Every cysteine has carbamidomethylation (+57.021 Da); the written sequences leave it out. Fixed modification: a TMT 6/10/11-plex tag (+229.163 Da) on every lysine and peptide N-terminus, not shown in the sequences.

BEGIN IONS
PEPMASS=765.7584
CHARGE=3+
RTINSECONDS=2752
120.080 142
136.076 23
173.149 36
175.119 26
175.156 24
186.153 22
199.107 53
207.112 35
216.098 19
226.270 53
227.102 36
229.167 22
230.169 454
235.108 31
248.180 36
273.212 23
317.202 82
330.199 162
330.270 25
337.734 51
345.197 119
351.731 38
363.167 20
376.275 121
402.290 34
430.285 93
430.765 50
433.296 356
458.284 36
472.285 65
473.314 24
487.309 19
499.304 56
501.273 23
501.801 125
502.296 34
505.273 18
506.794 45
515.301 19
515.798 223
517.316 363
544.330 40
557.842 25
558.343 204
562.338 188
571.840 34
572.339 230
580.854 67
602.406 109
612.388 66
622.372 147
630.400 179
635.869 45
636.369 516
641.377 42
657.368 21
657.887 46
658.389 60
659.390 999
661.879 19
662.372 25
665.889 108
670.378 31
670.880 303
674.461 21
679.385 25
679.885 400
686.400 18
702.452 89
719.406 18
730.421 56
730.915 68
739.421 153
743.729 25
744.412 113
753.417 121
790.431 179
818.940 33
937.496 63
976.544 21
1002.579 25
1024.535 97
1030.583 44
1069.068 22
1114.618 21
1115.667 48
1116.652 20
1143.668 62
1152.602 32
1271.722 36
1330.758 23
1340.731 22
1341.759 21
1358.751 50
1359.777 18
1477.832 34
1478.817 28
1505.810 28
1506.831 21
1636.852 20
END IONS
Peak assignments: 376.28: y1 +K, 433.30: y2 +G, 562.34: y3 +E, 659.39: y4 +P, 330.20: y4++, 790.43: y5 +M, 937.50: y6 +F, 1024.54: y7 +S, 1152.60: y8 +Q, 345.20: b1 +D, 702.45: b2 +K, 351.73: b2++, 472.29: b5++ +PGS, 1030.58: b6 +S, 515.80: b6++, 1143.67: b7 +L, 572.34: b7++, 1271.72: b8 +Q, 636.37: b8++, 1358.75: b9 +S, 679.89: b9++, 753.42: b10++ +F, 1636.85: b11 +M, 818.94: b11++, 544.33: y3-H2O, 641.38: y4-H2O, 506.79: b6-H2O++, 670.88: b9-H2O++, 744.41: b10-H2O++, 317.20: a1, 674.46: a2, 199.11: internal-PE-CO, 207.11: internal-SF-CO, 216.10: internal-QS, 227.10: internal-PE, 235.11: internal-SF, 363.17: internal-QSF, 120.08: imm. F, 230.17: cleaved tag
First choice: DKPGSSLQSFMPEGK, 0.99
Molecular formula: C93[13C]12H170N21[15N]3O30S
Backbone bonds with an ion: 12 of 14
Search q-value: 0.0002
Protein match: SHC SH2 domain-binding protein 1 (SHCBP1, Q8NEM2)
Species: Homo sapiens
Precursor neutral mass: 2294.253 Da
Order taken from the database: P3-S5

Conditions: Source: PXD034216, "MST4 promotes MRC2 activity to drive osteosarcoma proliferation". The analysed material came from Homo sapiens. Experimental condition: strain: SaOS-2; material: osteosarcoma cells; tmt mix: MST4 overexpression and empty vector control, three replicates each. Proteolytic enzyme: trypsin. Spectra were recorded on Orbitrap Fusion using HCD fragmentation.